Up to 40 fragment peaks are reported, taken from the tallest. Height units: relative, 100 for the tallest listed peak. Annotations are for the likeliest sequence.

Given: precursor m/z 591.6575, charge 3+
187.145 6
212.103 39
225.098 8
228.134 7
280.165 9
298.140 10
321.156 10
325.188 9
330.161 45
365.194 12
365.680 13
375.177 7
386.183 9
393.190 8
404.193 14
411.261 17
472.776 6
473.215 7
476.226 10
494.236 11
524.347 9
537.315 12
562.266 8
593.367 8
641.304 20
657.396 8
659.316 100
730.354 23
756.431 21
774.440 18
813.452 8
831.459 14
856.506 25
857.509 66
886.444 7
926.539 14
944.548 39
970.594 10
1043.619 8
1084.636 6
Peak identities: {"404.193": "y3", "562.266": "y5", "659.316": "y6", "330.161": "y6(2+)", "730.354": "y7", "365.680": "y7(2+)", "886.444": "y9", "411.261": "b4", "524.347": "b5", "774.440": "b7", "944.548": "b9", "1043.619": "b10", "386.183": "y3-H2O", "473.215": "y4-H2O", "641.304": "y6-H2O", "321.156": "y6-H2O(2+)", "280.165": "b3-H2O", "756.431": "b7-H2O", "926.539": "b9-H2O", "225.098": "int SH", "228.134": "int GVA", "325.188": "int GVAP", "393.190": "int PASH", "494.236": "int PASHT"}
Proposed peptide: IPSILYSLGVAPASHTF
Conf.: 99%
Modified residues: none
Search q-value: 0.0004
Organism: Saccharomyces cerevisiae

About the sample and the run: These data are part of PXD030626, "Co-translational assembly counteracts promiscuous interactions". This sample is of Saccharomyces cerevisiae origin. Recorded for this sample: material: affinity pull-down eluate. Peptides were produced with trypsin as the protease. MS used: Orbitrap Fusion Lumos. Fragment m/z values are singly charged equivalents where a charge could be assigned, and as recorded otherwise.